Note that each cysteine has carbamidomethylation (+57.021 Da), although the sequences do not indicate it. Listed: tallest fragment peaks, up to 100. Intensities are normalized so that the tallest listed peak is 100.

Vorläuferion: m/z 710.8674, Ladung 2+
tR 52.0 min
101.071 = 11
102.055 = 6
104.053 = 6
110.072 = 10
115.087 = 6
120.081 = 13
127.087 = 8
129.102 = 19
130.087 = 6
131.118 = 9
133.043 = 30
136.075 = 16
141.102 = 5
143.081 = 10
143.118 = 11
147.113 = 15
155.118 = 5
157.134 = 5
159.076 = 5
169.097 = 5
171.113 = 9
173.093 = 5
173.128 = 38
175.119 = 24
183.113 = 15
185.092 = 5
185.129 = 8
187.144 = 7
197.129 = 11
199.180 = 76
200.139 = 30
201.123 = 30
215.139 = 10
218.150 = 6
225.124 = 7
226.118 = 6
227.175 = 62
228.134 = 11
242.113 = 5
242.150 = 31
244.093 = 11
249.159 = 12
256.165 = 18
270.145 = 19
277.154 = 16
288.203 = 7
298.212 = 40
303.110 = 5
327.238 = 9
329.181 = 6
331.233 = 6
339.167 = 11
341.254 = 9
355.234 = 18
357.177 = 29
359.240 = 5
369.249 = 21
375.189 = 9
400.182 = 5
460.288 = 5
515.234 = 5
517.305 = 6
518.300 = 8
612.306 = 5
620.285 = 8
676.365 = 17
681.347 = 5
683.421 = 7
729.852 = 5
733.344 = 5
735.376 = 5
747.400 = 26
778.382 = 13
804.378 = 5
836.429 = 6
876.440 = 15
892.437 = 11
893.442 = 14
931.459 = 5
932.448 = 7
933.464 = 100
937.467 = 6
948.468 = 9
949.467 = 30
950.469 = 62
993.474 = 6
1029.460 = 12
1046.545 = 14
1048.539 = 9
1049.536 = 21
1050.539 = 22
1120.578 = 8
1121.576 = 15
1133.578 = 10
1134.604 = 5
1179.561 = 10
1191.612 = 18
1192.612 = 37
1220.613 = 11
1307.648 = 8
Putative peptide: ISSSIGEASTELAR
Confidence: 99%
PTMs: none; Elemental formula: C58H101N17O24; Error: -0.2 ppm; Backbone bonds with an ion: 10 of 13; Organism: Giardia intestinalis
Fragment annotation: 102.055 -> imm. E, 173.128 -> a2, 175.119 -> y1, 183.113 -> b2-H2O, 201.123 -> b2, 270.145 -> b3-H2O, 357.177 -> b4-H2O, 359.240 -> y3, 375.189 -> b4, 676.365 -> y6, 747.400 -> y7, 876.440 -> y8, 933.464 -> b10, 1046.545 -> y10, 1133.578 -> y11, 1220.613 -> y12, 1307.648 -> y13

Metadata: Species sampled: Giardia lamblia ATCC 50803. The sample: material: trophozoite cells; medium: TYI-S-33; strain: WB-C6; genotype: parental, metronidazole sensitive. Peptides were produced with trypsin as the protease. MS instrument: Q Exactive Plus | fragmentation: HCD.